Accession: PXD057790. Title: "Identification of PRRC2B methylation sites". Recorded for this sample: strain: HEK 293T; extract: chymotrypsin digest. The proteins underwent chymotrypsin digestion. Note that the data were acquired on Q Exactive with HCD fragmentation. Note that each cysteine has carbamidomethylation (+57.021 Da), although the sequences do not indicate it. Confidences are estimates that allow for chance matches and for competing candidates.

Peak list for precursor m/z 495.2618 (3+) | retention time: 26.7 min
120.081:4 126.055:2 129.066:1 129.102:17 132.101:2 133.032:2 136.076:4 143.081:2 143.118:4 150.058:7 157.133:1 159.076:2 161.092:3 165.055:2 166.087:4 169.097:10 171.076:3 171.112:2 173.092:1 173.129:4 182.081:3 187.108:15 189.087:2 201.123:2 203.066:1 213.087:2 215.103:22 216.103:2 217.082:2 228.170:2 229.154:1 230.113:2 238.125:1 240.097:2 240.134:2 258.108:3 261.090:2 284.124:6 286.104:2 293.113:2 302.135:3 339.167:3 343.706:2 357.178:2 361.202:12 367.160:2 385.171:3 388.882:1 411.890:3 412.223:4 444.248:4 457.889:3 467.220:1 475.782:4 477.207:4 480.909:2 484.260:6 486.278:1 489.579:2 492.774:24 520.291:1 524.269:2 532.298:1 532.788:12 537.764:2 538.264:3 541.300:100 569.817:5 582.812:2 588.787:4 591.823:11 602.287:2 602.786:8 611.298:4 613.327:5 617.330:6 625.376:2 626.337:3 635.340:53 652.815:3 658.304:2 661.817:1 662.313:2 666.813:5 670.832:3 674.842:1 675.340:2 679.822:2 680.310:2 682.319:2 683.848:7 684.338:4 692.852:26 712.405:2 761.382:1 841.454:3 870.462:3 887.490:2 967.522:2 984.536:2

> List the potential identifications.
VDSTPPPGTRVRAM 99%

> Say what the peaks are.
y1 150.058; int. GT 159.076; int. ST-CO 161.092; int. ST-H2O 171.076; a2 187.108; int. ST 189.087; int. DS 203.066; b2 215.103; b3-H2O 284.124; b3 302.135; b4-H2O 385.171; y8^2 444.248; y9-NH3^2 484.260; y9^2 492.774; y10-H2O^2 532.298; y10-NH3^2 532.788; y10^2 541.300; y11^2 591.823; y12-H2O^2 626.337; y12^2 635.340; y13-H2O^2 683.848; y13-NH3^2 684.338; y13^2 692.852; y8-NH3 870.462; y8 887.490; y9-NH3 967.522; y9 984.536

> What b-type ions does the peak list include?
b2 and b3.

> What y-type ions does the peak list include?
y1, y8, y9, y10, y11, y12 and y13.